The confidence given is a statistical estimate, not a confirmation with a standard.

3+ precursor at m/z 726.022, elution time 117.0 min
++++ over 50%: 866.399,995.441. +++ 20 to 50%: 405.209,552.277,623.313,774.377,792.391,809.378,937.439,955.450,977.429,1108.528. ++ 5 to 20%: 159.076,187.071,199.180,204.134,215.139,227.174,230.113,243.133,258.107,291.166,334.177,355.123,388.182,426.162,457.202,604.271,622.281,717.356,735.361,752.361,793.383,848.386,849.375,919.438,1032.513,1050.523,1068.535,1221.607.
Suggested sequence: TGASSAFLGYLIEGGEAFNSGK (confidence 0.99)
PTMs: none
Calculated mass: 2175.0484 Da
Share of listed intensity explained: 95%
Cleavages seen: 16 of 21
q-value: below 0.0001
Residues the ladder does not order: T1-G2, S4-F7, G21-K22
Peak assignments:
m/z 159.076: b2
m/z 187.071: EG internal
m/z 199.180: LI-CO internal
m/z 204.134: y2
m/z 215.139: IE-CO internal
m/z 227.174: LI internal
m/z 230.113: b3
m/z 243.133: IE internal
m/z 258.107: GEA internal
m/z 291.166: y3
m/z 334.177: LGY internal
m/z 388.182: y4-NH3
m/z 405.209: y4
m/z 457.202: b6-H2O
m/z 552.277: y5
m/z 604.271: b7-H2O
m/z 622.281: b7
m/z 623.313: y6
m/z 717.356: b8-H2O
m/z 735.361: b8
m/z 752.361: y7
m/z 774.377: b9-H2O
m/z 792.391: b9
m/z 809.378: y8
m/z 848.386: y9-H2O
m/z 849.375: y9-NH3
m/z 866.399: y9
m/z 937.439: b10-H2O
m/z 955.450: b10
m/z 977.429: y10-H2O
m/z 995.441: y10
m/z 1050.523: b11-H2O
m/z 1068.535: b11
m/z 1108.528: y11
m/z 1221.607: y12

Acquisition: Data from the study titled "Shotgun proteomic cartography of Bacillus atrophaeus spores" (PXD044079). Species of origin: Bacillus atrophaeus ATCC 9372. The sample: strain: ATCC 9372; material: spores; extract: SDS-PAGE single band, trypsin digest. Peptides were generated by digestion with trypsin. MS/MS acquired on Q Exactive HF.